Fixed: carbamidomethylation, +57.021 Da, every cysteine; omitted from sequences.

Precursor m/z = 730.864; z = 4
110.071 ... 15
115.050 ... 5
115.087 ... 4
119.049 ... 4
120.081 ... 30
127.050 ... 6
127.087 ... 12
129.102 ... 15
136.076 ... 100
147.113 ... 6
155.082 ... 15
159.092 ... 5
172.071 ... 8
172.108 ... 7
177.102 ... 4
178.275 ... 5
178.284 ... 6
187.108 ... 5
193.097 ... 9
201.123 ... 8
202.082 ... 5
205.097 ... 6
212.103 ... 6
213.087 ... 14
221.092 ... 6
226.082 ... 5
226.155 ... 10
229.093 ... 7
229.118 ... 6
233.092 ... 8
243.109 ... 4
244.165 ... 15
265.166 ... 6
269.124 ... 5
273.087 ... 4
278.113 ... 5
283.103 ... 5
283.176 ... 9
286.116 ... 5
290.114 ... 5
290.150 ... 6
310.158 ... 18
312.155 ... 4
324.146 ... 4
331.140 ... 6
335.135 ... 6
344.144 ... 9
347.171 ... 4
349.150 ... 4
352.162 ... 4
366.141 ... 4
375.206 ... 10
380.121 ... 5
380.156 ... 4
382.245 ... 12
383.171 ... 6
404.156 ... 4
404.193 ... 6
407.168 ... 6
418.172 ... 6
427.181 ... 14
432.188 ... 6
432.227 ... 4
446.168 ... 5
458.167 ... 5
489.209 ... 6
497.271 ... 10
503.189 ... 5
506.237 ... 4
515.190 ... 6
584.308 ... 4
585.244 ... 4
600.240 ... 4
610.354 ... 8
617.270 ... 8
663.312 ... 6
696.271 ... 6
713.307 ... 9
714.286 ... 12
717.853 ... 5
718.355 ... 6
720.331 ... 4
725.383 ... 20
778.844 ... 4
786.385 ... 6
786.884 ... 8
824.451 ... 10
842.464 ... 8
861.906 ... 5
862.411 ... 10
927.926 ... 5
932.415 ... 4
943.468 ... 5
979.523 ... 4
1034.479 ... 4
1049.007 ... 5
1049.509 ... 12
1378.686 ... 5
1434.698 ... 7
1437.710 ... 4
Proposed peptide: GPKVDIDVPDVDVHGPDWHLK[Biotin]MPK [0.85]; none of these [0.15]
Modified residues: biotinylation on K21
Share of listed intensity explained: 34%
Bonds covered: 14 of 23
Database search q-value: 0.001
From protein: AHNAK nucleoprotein (Ahnak, E9Q616)
Observed mass: 2919.427 Da
Peak identities: y1+ +K (147.113); y2+ +P (244.165); y3+ +M (375.206); y5+ +LK[Biotin] (842.464); y6+ +H (979.523); y10+ (1434.698); y10++ (717.853); y11++ +H (786.385); y16++ (1049.007); b2+ +GP (155.082); b3+ +K (283.176); b4+ +V (382.245); b5+ +D (497.271); b6+ +I (610.354); b7+ +D (725.383); b8+ +V (824.451); y1-H2O+ (129.102); y2-H2O+ (226.155); b3-H2O+ (265.166); a2+ (127.087); int(DVP) (312.155); int(DID) (344.144); int(DVH) (352.162); int(HGPD) (407.168); int(DVPD) (427.181); int(PDVDVH) (663.312); immonium H (110.071); immonium W (159.092); y10++ iso1 (718.355); y11++ iso1 (786.884)

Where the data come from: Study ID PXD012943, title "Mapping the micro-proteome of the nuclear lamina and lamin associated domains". Source species: Mus musculus. Digestion enzyme: trypsin. Measured on LTQ Orbitrap (HCD).